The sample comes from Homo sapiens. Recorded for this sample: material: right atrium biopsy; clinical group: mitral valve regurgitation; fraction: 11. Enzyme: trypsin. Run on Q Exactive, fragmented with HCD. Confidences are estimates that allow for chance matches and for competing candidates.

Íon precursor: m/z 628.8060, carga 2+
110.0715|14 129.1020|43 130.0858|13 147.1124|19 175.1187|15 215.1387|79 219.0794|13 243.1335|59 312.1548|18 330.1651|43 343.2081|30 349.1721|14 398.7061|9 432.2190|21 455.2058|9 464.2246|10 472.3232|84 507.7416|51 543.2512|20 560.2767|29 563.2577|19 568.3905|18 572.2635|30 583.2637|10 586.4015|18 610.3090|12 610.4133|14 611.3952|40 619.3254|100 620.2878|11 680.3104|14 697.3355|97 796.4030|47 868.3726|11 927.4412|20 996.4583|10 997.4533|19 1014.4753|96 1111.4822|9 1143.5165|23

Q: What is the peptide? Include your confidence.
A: {"IESMVHQNGNK": "99%"}

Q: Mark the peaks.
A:
110.07  imm. H
129.10  y1-H2O
130.09  y1-NH3
147.11  y1
215.14  a2
219.08  int. SM
243.13  b2
312.15  b3-H2O
330.17  b3
349.17  b6++
398.71  y7++
432.22  y4
455.21  int. SMVH
464.22  y8++
507.74  y9++
543.25  y5-NH3
560.28  b5
563.26  y10-H2O++
572.26  y10++
620.29  prec-NH3++
680.31  y6-NH3
697.34  b6
796.40  y7
927.44  y8
996.46  b9
997.45  y9-NH3
1014.48  y9
1143.52  y10

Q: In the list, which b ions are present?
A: b2, b3, b5, b6 and b9.

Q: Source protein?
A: GTPase IMAP family member 8 (GIMAP8, Q8ND71), residues 419 to 429.

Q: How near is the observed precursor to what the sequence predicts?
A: Error in ppm: -0.4 (calculated m/z 628.8062).

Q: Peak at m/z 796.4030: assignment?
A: m/z 796.4030 represents y7, namely the last 7 residues (VHQNGNK), charge 1+.